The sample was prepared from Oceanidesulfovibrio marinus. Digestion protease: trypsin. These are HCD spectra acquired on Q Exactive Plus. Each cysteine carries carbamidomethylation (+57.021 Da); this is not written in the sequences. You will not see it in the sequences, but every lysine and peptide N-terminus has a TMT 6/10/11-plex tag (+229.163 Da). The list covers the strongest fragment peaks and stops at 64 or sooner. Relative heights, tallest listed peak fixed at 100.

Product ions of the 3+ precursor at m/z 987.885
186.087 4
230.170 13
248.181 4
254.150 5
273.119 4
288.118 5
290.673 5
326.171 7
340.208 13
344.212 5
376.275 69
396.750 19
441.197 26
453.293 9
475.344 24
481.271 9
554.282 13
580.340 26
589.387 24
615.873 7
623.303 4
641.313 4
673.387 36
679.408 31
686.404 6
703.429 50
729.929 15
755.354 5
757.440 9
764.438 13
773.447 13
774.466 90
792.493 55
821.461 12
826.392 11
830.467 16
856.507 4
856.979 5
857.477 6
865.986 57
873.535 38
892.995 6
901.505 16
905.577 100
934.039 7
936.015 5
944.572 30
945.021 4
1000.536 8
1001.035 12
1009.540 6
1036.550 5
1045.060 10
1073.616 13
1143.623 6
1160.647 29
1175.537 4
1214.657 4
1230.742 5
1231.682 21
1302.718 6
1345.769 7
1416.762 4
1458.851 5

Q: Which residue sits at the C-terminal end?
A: Lysine (K).

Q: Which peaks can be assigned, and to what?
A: int(NA) at 186.087, intact tag at 230.170, int(SNA) at 273.119, int(ASE) at 288.118, b3(2+) at 290.673, int(PLD) at 326.171, b4(2+) at 340.208, b1 at 344.212, y1 at 376.275, b5(2+) at 396.750, int(PLDD) at 441.197, b6(2+) at 453.293, y2 at 475.344, b2 at 481.271, int(PLDDL) at 554.282, b3 at 580.340, y3 at 589.387, b9(2+) at 615.873, int(PLDDLS) at 641.313, b10(2+) at 673.387, b4 at 679.408, y4-17 at 686.404, y4 at 703.429, b11(2+) at 729.929, y5-17 at 757.440, b12-18(2+) at 764.438, b12(2+) at 773.447, y5 at 774.466, b5 at 792.493, b13-18(2+) at 821.461, b13(2+) at 830.467, y6-17 at 856.507, b14-18(2+) at 856.979, b14-17(2+) at 857.477, b14(2+) at 865.986, y6 at 873.535, b15-17(2+) at 892.995, b15(2+) at 901.505, b6 at 905.577, b16-18(2+) at 936.015, y7 at 944.572, b16(2+) at 945.021, b17-18(2+) at 1000.536, b17-17(2+) at 1001.035, b17(2+) at 1009.540, b18-17(2+) at 1036.550, b18(2+) at 1045.060, y8 at 1073.616, y9-17 at 1143.623, y9 at 1160.647, y10-17 at 1214.657, b9 at 1230.742, y10 at 1231.682, y11 at 1302.718, b10 at 1345.769, y12 at 1416.762, b11 at 1458.851

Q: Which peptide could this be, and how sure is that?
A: NHVVILPLDDLSNAASEAVANNVK
Conf.: 99%

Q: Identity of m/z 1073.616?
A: The signal at m/z 1073.616 is annotated y8: the last 8 residues (EAVANNVK), charge 1+.

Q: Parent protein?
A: D-galactarate dehydratase (DQK91_14340, A0A6P1ZDD1), residues 19 to 42.

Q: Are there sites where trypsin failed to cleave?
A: None.

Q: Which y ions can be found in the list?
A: y1, y2, y3, y4, y5, y6, y7, y8, y9, y10, y11 and y12.